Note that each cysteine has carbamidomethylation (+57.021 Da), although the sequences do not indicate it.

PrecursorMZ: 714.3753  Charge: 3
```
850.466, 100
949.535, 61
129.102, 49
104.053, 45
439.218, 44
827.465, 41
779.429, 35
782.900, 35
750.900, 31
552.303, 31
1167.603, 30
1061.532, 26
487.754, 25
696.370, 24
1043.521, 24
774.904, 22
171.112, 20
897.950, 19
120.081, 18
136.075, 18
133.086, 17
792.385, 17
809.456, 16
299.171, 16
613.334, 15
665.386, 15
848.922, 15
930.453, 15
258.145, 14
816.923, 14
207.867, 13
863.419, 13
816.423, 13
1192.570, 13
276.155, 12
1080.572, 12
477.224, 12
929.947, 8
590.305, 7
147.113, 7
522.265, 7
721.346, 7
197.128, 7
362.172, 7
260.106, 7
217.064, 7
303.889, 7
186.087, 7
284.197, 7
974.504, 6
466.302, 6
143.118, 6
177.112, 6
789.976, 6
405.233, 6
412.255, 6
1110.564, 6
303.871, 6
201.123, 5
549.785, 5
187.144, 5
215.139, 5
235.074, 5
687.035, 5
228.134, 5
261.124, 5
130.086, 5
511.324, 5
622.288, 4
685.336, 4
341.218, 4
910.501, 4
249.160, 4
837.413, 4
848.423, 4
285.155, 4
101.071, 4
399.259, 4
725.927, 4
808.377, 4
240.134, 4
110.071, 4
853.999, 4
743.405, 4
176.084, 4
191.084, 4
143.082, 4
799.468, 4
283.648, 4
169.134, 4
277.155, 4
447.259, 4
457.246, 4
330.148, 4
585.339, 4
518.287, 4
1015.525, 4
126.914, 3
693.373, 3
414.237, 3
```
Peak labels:
147.113,y1
276.155,y2
439.218,y3
552.303,y4
665.386,y5
779.429,y6
850.466,y7
949.535,y8
1080.572,y9
1167.603,y10
177.112,b3²⁺
613.334,b5
827.465,b7
414.237,b7²⁺
974.504,b8
487.754,b8²⁺
1061.532,b9
1192.570,b10
129.102,y1-H2O
130.086,y1-NH3
258.145,y2-H2O
837.413,y14-H2O²⁺
696.370,b6-H2O
809.456,b7-H2O
405.233,b7-H2O²⁺
910.501,b8-CH4SO
1043.521,b9-H2O
522.265,b9-H2O²⁺
197.128,a2
585.339,a5
799.468,a7
143.118,int VA-CO
171.112,int VA
186.087,int AN
187.144,int TL-CO
215.139,int TL
217.064,int M[Oxidation]S-H2O
228.134,int NL
235.074,int M[Oxidation]S
249.160,int LY-CO
261.124,int PY
277.155,int LY
285.155,int VAN
299.171,int ANL
341.218,int NLL
362.172,int PYT
412.255,int ANLL
622.288,int PYTLM[Oxidation]
101.071,Imm-Q
104.053,Imm-M
136.075,Imm-Y
Likeliest peptide: [Gln->pyro-Glu]-QIKPYTLM[Oxidation]SMVANLLYEK - secure
Modifications: cyclisation to pyroglutamate on the N-terminus and oxidation on M8 | Calculated monoisotopic mass: 2140.0948 Da | Precursor error: +4.3 ppm | Matched intensity: 67% | Cleavages seen: 13 of 17 | Measured neutral mass: 2140.104 Da | Order not shown by the fragments: Q1-K3, P4-Y5, T6-L7

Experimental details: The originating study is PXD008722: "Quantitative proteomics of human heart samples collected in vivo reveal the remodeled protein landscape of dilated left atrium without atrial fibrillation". Taxon: Homo sapiens. The sample: material: right atrium biopsy; clinical group: mitral valve regurgitation; fraction: 7. Protein digestion was performed with trypsin. Instrument used: Q Exactive. Fragmentation used: HCD.